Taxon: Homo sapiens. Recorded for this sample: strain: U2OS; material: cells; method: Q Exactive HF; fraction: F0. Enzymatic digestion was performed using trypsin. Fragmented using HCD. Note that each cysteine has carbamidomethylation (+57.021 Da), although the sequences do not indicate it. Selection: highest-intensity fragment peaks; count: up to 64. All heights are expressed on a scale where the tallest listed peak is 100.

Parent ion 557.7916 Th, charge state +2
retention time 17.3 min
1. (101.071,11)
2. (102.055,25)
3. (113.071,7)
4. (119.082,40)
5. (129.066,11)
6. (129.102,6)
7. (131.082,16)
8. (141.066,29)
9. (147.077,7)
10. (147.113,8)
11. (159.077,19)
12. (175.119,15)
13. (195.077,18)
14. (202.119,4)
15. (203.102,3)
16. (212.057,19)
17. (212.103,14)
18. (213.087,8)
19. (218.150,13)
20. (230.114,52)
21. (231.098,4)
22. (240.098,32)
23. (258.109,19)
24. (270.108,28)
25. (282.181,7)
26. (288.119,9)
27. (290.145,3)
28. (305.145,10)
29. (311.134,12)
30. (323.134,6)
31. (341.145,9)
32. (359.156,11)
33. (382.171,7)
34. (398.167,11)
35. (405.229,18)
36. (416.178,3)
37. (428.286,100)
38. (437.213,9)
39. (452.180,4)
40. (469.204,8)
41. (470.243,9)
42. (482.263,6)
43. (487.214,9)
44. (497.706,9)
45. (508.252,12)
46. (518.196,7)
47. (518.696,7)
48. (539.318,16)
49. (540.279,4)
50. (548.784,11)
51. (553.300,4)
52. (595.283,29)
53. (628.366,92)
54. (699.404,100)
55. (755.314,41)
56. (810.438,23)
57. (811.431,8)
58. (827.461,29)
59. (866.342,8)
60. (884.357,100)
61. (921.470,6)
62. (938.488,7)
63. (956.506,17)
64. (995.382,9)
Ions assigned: 147.113: y_1; 218.150: y_2; 428.286: y_4; 628.366: y_6; 699.404: y_7; 827.461: y_8; 956.506: y_9; 159.077: b_2; 288.119: b_3; 416.178: b_4; 487.214: b_5; 129.102: y_1-H2O; 539.318: y_5-H2O; 810.438: y_8-NH3; 405.229: y_8-H2O 2+; 938.488: y_9-H2O; 470.243: y_9-NH3 2+; 141.066: b_2-H2O; 270.108: b_3-H2O; 398.167: b_4-H2O; 469.204: b_5-H2O; 131.082: a_2; 548.784: parent-H2O 2+; 203.102: internal-TE-CO; 213.087: internal-TE-H2O; 230.114: internal-EQ-CO; 231.098: internal-TE; 240.098: internal-EQ-H2O; 258.109: internal-EQ; 282.181: internal-PLA; 341.145: internal-TEQ-H2O; 359.156: internal-TEQ; 101.071: imm. Q; 102.055: imm. E
Proposed peptide: GTEQAAEPLAK
Confidence in the match: 99%
PTMs: none
Chemical formula: C47H79N13O18
Mass error: +1.8 ppm
Matched intensity: 64%
Backbone bonds with an ion: 7 of 10
Protein's organism: Homo sapiens
Residues whose order the peaks leave open: G1-T2, A6-E7, P8-L9